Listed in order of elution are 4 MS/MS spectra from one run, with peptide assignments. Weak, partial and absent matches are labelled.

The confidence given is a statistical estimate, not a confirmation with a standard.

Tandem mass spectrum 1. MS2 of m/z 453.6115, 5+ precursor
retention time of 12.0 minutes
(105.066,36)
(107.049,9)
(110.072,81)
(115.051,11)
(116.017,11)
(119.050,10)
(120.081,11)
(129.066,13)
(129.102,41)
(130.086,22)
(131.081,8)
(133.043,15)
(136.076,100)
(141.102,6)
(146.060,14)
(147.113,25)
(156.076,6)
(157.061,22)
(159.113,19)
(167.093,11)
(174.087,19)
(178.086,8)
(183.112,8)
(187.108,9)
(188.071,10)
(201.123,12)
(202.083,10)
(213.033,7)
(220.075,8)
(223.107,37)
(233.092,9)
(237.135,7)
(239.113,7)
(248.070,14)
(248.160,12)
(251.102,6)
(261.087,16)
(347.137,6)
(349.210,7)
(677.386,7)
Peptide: NSYSC[Carbamidomethyl]SVVHEGLHNH[Carbamidomethyl]HTTK (outside chance, 10%); alternatively NSYSC[Carbamidomethyl]SVVHEGLHNHH[Carbamidomethyl]TTK (outside chance, 10%); alternatively NSYSC[Carbamidomethyl]SVVHEGLH[Carbamidomethyl]NHHTTK (outside chance, 10%); alternatively NSYSC[Carbamidomethyl]SVVH[Carbamidomethyl]EGLHNHHTTK (outside chance, 5%); alternatively another sequence or form (favoured, 65%)
The peaks do not settle the modification site.
Matched peaks (top candidate): imm(H) at 110.072, y1-18 at 129.102, y1-17 at 130.086, imm(C(cam)) at 133.043, imm(Y) at 136.076, y1 at 147.113, SV-28 internal at 159.113, a2 at 174.087, SV internal at 187.108, b2 at 202.083, SC[Carbamidomethyl]-28 internal at 220.075, SY-28 internal at 223.107, SY-18 internal at 233.092, VH internal at 237.135, HT internal at 239.113, SC[Carbamidomethyl] internal at 248.070, y2 at 248.160, SY internal at 251.102, b3-18 at 347.137, y3 at 349.210

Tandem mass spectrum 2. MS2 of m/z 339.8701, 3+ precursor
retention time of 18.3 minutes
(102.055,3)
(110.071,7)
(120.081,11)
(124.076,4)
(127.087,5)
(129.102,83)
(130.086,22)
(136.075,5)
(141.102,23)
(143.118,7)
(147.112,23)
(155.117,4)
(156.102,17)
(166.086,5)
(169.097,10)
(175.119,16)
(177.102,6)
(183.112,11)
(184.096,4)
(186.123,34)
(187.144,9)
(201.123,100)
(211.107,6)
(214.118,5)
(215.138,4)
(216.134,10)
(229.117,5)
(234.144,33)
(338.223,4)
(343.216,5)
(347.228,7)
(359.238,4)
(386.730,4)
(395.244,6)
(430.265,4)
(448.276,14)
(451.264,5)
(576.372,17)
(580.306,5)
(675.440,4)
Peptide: LNILDTLSK at M+1 (favoured, 75%); alternatively LN[Deamidated]ILDTLSK (outside chance, 25%)
A deamidated peptide is hard to tell from a heavier isotope of the unmodified one.
Matched peaks (top candidate): y1-18 at 129.102, y1-17 at 130.086, y1 at 147.112, b2-17 at 211.107, y2-18 at 216.134, y2 at 234.144, y3 at 347.228, y7-17^2 at 386.730, y4-18 at 430.265, y4 at 448.276

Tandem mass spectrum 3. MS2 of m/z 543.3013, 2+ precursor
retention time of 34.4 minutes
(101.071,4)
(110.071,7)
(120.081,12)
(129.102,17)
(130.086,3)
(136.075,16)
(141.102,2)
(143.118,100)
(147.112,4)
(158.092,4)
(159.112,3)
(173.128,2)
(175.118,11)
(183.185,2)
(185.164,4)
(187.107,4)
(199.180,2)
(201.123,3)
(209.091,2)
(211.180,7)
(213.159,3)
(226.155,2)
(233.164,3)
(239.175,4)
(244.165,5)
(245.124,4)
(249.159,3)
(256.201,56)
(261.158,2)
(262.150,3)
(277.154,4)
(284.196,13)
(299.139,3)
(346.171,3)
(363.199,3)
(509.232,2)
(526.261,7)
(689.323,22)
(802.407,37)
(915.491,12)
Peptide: [Carbamidomethyl]-LLIYYTSR (probable, 90%)
Precursor mass error: -3.4 ppm
Explained intensity: 75%
Bond coverage: 7 of 7
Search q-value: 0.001
Order not fixed by the main ion series: none
Matched peaks: imm(Y) at 136.075, a1 at 143.118, y1-17 at 158.092, y1 at 175.118, y2-17 at 245.124, IY-28 internal at 249.159, a2 at 256.201, y2 at 262.150, IY internal at 277.154, b2 at 284.196, y3-17 at 346.171, y3 at 363.199, y4-17 at 509.232, y4 at 526.261, y5 at 689.323, y6 at 802.407, y7 at 915.491

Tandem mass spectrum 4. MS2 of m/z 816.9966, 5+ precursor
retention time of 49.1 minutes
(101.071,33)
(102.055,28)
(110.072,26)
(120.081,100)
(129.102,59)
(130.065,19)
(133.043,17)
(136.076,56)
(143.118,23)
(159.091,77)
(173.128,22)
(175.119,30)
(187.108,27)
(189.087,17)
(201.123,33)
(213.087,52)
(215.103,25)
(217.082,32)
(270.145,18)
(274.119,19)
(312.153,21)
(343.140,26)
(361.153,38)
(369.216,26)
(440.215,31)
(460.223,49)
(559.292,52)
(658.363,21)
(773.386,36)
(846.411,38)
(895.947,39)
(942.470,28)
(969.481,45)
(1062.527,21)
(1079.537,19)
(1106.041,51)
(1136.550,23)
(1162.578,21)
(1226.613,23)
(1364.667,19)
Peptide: VTC[Carbamidomethyl]VVVDVSEDDPDVQISWFVNNVEVH[Carbamidomethyl]TAQTQTHR (uncertain, 50%); alternatively VTC[Carbamidomethyl]VVVDVSEDDPDVQISWFVNNVE[Carbamidomethyl]VHTAQTQTHR (outside chance, 20%); alternatively another sequence or form (outside chance, 30%)
The peaks do not settle the modification site.
Matched peaks (top candidate): imm(Q) at 101.071, imm(E) at 102.055, imm(H) at 110.072, imm(F) at 120.081, imm(C(cam)) at 133.043, imm(W) at 159.091, a2 at 173.128, y1 at 175.119, VS internal at 187.108, SE-28 internal at 189.087, b2 at 201.123, DP internal at 213.087, VD internal at 215.103, SE internal at 217.082, SW internal at 274.119, PDV internal at 312.153, b3-18 at 343.140, b3 at 361.153, PDVQ internal at 440.215, b4 at 460.223, b5 at 559.292, b6 at 658.363, b7 at 773.386, y14^2 at 846.411, y15^2 at 895.947, y8 at 942.470, y16^2 at 969.481, y17^2 at 1062.527, y18^2 at 1106.041, y9 at 1136.550, y19^2 at 1162.578, y20^2 at 1226.613, y11 at 1364.667

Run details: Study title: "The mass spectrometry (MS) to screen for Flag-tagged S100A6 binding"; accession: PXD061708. Sample species: Homo sapiens. The digest was prepared with trypsin. Mass spectrometer Q Exactive, fragmentation HCD.